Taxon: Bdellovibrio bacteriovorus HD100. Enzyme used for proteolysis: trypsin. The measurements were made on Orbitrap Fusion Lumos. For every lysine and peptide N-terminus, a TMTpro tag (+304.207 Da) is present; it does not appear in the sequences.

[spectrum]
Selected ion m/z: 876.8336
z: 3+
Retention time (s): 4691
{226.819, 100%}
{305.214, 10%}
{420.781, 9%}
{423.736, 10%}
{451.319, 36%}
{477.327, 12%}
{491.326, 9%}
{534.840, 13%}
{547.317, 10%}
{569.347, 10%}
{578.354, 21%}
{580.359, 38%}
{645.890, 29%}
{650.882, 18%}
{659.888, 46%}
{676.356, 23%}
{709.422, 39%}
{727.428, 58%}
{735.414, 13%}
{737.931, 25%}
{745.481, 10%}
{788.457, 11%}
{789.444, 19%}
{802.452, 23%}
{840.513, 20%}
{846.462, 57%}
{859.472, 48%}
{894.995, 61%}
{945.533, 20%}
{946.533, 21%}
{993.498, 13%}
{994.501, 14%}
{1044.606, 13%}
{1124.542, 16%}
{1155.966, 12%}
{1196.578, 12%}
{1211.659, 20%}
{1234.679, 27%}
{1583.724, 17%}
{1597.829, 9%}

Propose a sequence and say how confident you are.
#1 KMISSYVGENALFEK 99%

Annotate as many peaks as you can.
305.214 -> cleaved tag, 451.319 -> y1, 491.326 -> b3^2, 534.840 -> b4^2, 569.347 -> b5-H2O^2, 578.354 -> b5^2, 580.359 -> y2, 650.882 -> b6-H2O^2, 659.888 -> b6^2, 709.422 -> b7^2, 727.428 -> y3, 737.931 -> b8^2, 802.452 -> b9^2, 840.513 -> y4, 859.472 -> b10^2, 894.995 -> b11^2, 1211.659 -> y8
Apparently also in the isolation window: NQEIGVVGGGDTAMEEAQFLTR (3+, m/z 876.11): 547.317 -> b2, 676.356 -> b3, 735.414 -> y6, 789.444 -> b4, 846.462 -> b5, 945.533 -> b6, 993.498 -> y8, 1044.606 -> b7, 1124.542 -> y9